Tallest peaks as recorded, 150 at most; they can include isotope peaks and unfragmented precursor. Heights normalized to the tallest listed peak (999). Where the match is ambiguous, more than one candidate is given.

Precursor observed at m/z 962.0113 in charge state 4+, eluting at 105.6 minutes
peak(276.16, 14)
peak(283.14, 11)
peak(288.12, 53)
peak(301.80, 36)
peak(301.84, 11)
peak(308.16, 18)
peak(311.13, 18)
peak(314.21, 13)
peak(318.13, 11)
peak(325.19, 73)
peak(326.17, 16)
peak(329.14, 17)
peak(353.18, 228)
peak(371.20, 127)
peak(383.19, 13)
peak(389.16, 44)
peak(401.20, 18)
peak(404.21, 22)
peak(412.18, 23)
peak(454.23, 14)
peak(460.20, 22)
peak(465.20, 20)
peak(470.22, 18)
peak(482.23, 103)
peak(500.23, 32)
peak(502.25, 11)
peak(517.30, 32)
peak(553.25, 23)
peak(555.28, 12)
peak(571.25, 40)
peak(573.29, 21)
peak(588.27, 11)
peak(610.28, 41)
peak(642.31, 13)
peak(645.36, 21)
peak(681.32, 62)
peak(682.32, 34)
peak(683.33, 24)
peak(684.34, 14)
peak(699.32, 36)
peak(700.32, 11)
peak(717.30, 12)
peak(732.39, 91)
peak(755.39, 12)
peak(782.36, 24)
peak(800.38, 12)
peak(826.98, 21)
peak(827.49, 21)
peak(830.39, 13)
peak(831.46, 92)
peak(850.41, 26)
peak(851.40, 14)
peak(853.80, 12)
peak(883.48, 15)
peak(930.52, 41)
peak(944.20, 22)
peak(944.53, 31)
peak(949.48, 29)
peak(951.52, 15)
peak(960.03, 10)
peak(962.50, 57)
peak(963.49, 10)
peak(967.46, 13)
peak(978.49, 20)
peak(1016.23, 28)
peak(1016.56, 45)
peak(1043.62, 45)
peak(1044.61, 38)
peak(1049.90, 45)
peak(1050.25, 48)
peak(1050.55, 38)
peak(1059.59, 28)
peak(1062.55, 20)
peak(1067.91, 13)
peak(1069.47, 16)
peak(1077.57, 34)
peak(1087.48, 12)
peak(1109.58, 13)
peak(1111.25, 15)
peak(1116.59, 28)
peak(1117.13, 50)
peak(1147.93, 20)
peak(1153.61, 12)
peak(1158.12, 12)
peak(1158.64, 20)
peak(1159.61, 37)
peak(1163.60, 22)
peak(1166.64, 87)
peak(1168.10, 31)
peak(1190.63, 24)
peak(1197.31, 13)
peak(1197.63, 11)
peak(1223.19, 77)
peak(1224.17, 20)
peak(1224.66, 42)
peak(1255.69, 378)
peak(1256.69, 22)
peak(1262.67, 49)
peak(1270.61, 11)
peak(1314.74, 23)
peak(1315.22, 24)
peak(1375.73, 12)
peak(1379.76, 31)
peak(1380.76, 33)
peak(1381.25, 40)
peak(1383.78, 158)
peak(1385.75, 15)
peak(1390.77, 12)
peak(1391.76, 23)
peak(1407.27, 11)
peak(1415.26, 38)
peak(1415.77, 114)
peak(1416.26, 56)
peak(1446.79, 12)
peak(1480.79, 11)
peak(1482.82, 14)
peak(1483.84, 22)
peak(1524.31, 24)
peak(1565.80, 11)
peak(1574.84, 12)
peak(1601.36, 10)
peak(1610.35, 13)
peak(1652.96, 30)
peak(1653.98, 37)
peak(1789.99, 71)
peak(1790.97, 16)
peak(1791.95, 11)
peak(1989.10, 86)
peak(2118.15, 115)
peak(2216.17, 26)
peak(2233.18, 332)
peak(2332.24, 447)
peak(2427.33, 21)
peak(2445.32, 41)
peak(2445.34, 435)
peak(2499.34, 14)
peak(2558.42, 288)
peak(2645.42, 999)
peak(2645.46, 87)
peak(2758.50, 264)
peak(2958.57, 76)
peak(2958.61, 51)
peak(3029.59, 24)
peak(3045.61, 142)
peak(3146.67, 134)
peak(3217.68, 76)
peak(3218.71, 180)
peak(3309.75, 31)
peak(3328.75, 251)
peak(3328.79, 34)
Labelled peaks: y2 276.16 | y3 404.21 | y4 517.30 | y5 645.36 | y6 732.39 | y7 831.46 | y8 930.52 | y9 1043.62 | y10 1158.64 | y11 1255.69 | y12 1383.78 | y13 1482.82 | y15 1652.96 | y15²⁺ 826.98 | y16 1789.99 | y18 1989.10 | y19 2118.15 | y19²⁺ 1059.59 | y20 2233.18 | y21 2332.24 | y21²⁺ 1166.64 | y22 2445.34 | y22²⁺ 1223.19 | y23 2558.42 | y24 2645.46 | y25 2758.50 | y25²⁺ 1379.76 | y26²⁺ 1415.26 | y27 2958.61 | y28 3045.61 | y29 3146.67 | y30 3217.68 | b3 371.20 | b4 500.23 | b6 699.32 | b7 800.38 | b10 1087.48 | b31 3328.75 | b32³⁺ 1147.93 | b33³⁺ 1190.63 | y20-NH3 2216.17 | y21-NH3²⁺ 1158.12 | y22-H2O 2427.33 | b3-H2O 353.18 | b4-H2O 482.23 | b5-H2O 610.28 | b6-H2O 681.32 | b6-NH3 682.32 | b7-H2O 782.36 | b10-H2O 1069.47 | int SEA 288.12 | int EQA-H2O 311.13 | int ISL 314.21 | int TSE 318.13 | int EQA 329.14 | int ATSE 389.16 | int SEAI 401.20 | y11 13C 1256.69 | y26²⁺ 13C 1415.77 | y26²⁺ 13C2 1416.26 | y15 13C 1653.98 | y30 13C 3218.71
Potential peptides: {"EQLEQATSEAISLLVDEAQHGLVKPDLVVSQLQEK": "99%"}
Modifications: none | Calculated monoisotopic mass: 3844.0106 Da | Intensity explained: 64% | Cleavages seen: 29 of 34 | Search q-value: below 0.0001 | Precursor neutral mass: 3844.016 Da

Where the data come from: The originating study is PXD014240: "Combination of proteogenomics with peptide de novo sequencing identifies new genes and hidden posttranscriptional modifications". The specimen is from Sordaria macrospora. Recorded for this sample: strain: R19027 (wild type); genotype: wild type; genome: PRJNA391581; material: mycelium; time: 7 days; medium: BMM liquid medium; method: trypsin digestion, pH 8. Enzyme: trypsin.